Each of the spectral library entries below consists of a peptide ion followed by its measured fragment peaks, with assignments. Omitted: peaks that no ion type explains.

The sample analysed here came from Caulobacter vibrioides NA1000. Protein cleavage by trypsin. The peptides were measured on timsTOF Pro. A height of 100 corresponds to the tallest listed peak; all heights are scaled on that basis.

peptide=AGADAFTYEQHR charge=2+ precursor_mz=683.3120
297.117=13 = b4-H2O
312.172=6 = y2
315.130=22 = b4
358.170=40 = a5
386.167=6 = b5
422.224=7 = y3-H2O
440.236=15 = y3
481.731=7 = y7-H2O 2+
482.232=8 = y7-H2O 2+ isotope
490.729=10 = y7 2+
505.242=7 = a6
515.231=18 = b6-H2O
526.251=14 = y8 2+
533.239=8 = b6
569.281=62 = y4
634.276=6 = b7
638.787=6 = y11-H2O 2+
674.310=19 = parent-H2O 2+
674.803=12 = parent-NH3 2+
732.347=23 = y5
816.367=5 = y6-NH3
833.394=100 = y6
980.462=18 = y7
1051.502=6 = y8
P(correct): 0.99

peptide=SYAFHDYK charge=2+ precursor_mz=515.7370
223.108=55 = a2
251.102=15 = b2
253.094=19 = internal HD
310.176=26 = y2
322.140=21 = b3
356.173=23 = internal AFH
400.163=27 = internal FHD
416.154=7 = internal HDY
425.202=38 = y3
471.199=67 = internal AFHD
544.250=9 = y4-H2O
562.262=69 = y4
578.268=8 = a5
606.262=7 = b5
691.321=3 = y5-H2O
703.286=6 = b6-H2O
709.330=47 = y5
721.296=29 = b6
762.356=8 = y6-H2O
780.366=100 = y6
943.437=5 = y7
1030.468=12 = parent
P(correct): 0.99